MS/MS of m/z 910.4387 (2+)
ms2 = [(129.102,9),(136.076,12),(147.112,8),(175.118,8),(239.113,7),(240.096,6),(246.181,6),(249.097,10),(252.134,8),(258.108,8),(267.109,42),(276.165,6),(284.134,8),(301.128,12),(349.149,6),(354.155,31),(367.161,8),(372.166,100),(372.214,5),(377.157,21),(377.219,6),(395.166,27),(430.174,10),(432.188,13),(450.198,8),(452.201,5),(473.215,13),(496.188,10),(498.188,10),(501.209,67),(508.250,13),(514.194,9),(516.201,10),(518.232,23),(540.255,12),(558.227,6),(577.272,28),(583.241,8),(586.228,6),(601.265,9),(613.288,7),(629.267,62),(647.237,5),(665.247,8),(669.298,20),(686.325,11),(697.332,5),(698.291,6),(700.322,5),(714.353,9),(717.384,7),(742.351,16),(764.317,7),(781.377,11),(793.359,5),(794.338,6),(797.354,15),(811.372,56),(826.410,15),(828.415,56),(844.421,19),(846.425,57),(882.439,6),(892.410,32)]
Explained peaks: nothing assigned
Candidates, best first: none found
Neutral mass: 1818.863 Da

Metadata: The sample under study is from Chlamydomonas reinhardtii. Sample conditions: strain: M32; genotype: wild type; material: isolated cilia. enzyme=trypsin. Instrument = Q Exactive HF; fragmentation = HCD.